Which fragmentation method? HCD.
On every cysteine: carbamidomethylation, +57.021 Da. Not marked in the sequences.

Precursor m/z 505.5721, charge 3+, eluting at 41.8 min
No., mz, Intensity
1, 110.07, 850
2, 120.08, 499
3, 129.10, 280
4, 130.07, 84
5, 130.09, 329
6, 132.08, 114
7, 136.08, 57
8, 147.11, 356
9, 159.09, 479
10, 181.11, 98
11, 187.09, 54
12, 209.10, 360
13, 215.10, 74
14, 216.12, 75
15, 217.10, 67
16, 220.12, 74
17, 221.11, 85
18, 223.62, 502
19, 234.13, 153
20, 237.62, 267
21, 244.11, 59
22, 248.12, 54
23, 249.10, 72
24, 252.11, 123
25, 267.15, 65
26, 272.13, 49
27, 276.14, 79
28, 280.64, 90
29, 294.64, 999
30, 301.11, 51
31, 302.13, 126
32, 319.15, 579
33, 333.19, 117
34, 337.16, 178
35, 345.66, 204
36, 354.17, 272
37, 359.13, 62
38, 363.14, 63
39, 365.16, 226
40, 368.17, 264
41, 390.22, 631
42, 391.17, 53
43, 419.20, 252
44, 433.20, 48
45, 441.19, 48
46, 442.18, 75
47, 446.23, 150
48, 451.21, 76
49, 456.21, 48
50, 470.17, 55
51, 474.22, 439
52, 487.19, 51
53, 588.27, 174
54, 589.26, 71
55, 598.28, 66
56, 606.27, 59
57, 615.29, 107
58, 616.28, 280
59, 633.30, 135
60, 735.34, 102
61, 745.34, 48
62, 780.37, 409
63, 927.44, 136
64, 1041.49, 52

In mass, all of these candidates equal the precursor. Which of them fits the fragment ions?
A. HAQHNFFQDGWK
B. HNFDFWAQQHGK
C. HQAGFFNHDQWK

The answer is A. Matching the b and y ions to the spectrum gives 15 for A, 2 for B and 3 for C.

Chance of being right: 99%
Fragment matches:
294.64	b5 2+
110.07	H immonium
390.22	y3
319.15	b3-H2O
120.08	F immonium
159.09	W immonium
474.22	b4
780.37	y6
209.10	b2
147.11	y1
130.09	y1-NH3
129.10	y1-H2O
616.28	y5-NH3
237.62	b4 2+
368.17	b6 2+
337.16	b3
588.27	b5
446.23	a4
927.44	y7
633.30	y5
252.11	int HN
333.19	y2
615.29	y5-H2O
735.34	b6
181.11	a2
276.14	int FQ
451.21	int AQHN
216.12	int GW-CO
359.13	int DGW
244.11	int GW
391.17	int FQD
1041.49	y8
433.20	b7-NH3 2+
456.21	b4-H2O